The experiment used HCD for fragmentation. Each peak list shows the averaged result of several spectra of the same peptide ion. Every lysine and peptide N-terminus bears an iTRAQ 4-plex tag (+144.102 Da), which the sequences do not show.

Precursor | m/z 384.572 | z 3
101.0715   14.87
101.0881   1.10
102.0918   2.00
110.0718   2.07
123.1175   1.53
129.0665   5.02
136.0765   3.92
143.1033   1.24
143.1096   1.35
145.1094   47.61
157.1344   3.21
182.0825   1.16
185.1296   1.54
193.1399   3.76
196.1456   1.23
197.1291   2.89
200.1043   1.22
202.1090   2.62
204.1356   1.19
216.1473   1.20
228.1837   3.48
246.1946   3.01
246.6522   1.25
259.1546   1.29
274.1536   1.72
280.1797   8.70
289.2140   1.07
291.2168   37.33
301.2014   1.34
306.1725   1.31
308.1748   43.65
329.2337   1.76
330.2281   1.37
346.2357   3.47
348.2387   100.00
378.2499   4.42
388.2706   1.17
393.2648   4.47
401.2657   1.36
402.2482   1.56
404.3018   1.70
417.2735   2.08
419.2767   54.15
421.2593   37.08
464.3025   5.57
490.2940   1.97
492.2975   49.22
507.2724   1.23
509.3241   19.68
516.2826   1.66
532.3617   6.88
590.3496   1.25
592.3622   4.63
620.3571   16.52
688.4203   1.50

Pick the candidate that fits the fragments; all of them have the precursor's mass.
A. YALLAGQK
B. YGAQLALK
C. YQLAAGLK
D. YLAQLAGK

D, that is, YLAQLAGK.

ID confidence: secure, 99%
Annotation: imm(Q) (101.0715) | int AG (129.0665) | imm(Y) (136.0765) | cleaved tag (145.1094) | int LA-CO (157.1344) | int LA (185.1296) | int AQ (200.1043) | a1 (280.1797) | y1 (291.2168) | b1 (308.1748) | y2-H2O (330.2281) | y2 (348.2387) | a2 (393.2648) | y3-H2O (401.2657) | y3-NH3 (402.2482) | y3 (419.2767) | b2 (421.2593) | a3 (464.3025) | b3 (492.2975) | y4 (532.3617) | a4 (592.3622) | b4 (620.3571)